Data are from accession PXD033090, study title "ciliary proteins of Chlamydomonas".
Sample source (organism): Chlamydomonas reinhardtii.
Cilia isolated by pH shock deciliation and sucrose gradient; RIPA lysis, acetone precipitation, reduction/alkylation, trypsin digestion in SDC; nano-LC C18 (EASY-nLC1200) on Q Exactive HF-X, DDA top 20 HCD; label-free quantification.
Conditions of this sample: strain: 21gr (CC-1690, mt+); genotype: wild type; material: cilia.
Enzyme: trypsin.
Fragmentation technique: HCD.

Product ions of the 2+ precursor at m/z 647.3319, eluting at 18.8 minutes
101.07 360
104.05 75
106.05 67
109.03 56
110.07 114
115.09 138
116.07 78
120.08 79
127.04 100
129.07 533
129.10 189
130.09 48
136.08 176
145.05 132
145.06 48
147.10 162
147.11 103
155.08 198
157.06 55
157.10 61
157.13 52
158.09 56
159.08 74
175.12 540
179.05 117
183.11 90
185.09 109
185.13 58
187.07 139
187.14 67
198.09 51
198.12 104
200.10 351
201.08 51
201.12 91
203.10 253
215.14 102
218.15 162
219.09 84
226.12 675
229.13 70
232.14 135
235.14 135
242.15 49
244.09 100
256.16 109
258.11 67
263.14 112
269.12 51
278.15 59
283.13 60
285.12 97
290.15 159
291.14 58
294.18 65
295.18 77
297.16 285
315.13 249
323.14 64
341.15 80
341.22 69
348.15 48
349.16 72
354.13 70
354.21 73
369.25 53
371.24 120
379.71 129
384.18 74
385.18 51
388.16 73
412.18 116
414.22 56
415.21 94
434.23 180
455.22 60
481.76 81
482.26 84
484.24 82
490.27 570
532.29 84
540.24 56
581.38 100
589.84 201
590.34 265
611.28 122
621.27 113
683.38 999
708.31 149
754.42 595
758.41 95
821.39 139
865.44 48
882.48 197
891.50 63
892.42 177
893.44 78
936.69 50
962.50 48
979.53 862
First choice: GAADPQAPNTPVR, probability 99%
Monoisotopic mass: 1292.6473 Da | Cleavages seen: 8 of 12 | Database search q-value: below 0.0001 | Order not shown by the fragments: G1-A2, P8-T10, P11-V12
Fragment ions:
683.38  y6+
979.53  y9+
226.12  PQ internal
754.42  y7+
490.27  y9++
175.12  y1+
129.07  b2+
101.07  a2+
200.10  b3+
297.16  PQA internal
315.13  b4+
882.48  y8+
187.07  AD internal
611.28  b7+
371.24  y3+
412.18  b5+
198.12  PQ-CO internal
482.26  y9-NH3++ isotope
481.76  y9-NH3++
341.15  DPQ internal
159.08  AD-CO internal
354.21  y3-NH3+
258.11  AAD internal
540.24  b6+
158.09  y1-NH3+
962.50  y9-NH3+